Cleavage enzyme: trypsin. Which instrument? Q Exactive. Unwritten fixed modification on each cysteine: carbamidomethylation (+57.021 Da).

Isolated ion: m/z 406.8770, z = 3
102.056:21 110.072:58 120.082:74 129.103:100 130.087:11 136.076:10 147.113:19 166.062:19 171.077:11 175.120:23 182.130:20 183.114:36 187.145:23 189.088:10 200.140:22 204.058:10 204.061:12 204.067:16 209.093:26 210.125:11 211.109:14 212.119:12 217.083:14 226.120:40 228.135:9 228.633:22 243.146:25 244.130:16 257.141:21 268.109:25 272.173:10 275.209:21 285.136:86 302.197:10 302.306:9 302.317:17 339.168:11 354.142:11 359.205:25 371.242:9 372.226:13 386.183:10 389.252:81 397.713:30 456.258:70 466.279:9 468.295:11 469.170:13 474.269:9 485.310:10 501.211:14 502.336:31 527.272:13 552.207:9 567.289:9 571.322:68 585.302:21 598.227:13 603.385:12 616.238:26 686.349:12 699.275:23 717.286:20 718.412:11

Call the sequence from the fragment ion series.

Precursor record: m/z 406.8770 | charge 3+ | neutral mass 1217.609 Da.

y-ion series, C-terminus onward, starting at 19.018 (water plus a proton):
y1 147.113: +128.095 = K
y2 275.209: +128.096 = K
y3 389.252: +114.043 = N
y4 502.336: +113.084 = L/I
y5 603.385: +101.049 = T
y6 718.412: +115.027 = D
Intact peptide (MH+) less the final y ion: 500.20 = residues left unassigned

Take a proton (1.007) as the start and read the b series from the N-terminus:
b2 285.136: +284.129 = a gap (could be F + H, in either order)
b3 386.183: +101.047 = T
b4 501.211: +115.028 = D
b5 616.238: +115.027 = D
b6 717.286: +101.048 = T

Combined: (284.129 Da)TDDTLNKK. These steps give only the mass of each gap. Each L may be isoleucine.

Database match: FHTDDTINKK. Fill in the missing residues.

- FH: calculated 284.127, observed 284.129
Calculated mass 1217.604 Da; observed 1217.609 Da.

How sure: near certain
Fragment assignments:
- y(1), 147.113
- y(2), 275.209
- y(3), 389.252
- y(4), 502.336
- y(5), 603.385
- y(5)++, 302.197
- y(6), 718.412
- b(2), 285.136
- b(3), 386.183
- b(4), 501.211
- b(5), 616.238
- b(6), 717.286
- y(1)-H2O, 129.103
- y(1)-NH3, 130.087
- y(3)-H2O, 371.242
- y(3)-NH3, 372.226
- y(4)-NH3, 485.310
- y(9)-H2O++, 527.272
- b(5)-H2O, 598.227
- b(6)-H2O, 699.275
- a(2), 257.141
- int HTD, 354.142
- int HTDD, 469.170
- immonium H, 110.072
- immonium F, 120.082